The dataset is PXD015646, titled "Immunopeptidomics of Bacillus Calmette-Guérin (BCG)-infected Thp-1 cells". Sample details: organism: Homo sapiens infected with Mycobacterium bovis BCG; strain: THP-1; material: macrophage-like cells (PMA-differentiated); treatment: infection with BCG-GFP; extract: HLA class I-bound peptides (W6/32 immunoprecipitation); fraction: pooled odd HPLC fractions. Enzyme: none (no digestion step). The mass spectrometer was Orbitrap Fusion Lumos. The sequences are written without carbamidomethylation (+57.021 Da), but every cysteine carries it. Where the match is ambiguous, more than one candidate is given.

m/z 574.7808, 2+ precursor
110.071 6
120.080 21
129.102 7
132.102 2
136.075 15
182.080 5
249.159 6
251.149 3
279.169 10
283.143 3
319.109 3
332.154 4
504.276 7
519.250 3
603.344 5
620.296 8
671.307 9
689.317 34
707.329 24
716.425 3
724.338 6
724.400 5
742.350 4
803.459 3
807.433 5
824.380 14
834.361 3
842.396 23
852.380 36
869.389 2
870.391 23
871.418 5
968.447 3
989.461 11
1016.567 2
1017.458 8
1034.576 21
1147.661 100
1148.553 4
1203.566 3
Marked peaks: immonium H 110.071, immonium F 120.080, y1 132.102, immonium Y 136.075, b2 251.149, y2 279.169, b4 519.250, b5 620.296, b6-H2O 689.317, b6 707.329, a7 842.396, b7-H2O 852.380, b7 870.391, a8 989.461, b8 1017.458, precursor 1148.553
Best hit: HLMHTSYFL
Estimated confidence: almost certain
Molecular formula: C54H77N13O13S; Calculated monoisotopic mass: 1147.5485 Da; Precursor mass error: -1.2 ppm; Explained intensity: 50%; Bonds covered: 6 of 8; Source protein: Transmembrane protein 248 (TMEM248, Q9NWD8); Location: 269-277; Neutral mass: 1147.547 Da; Order taken from the database: H1-L2, M3-H4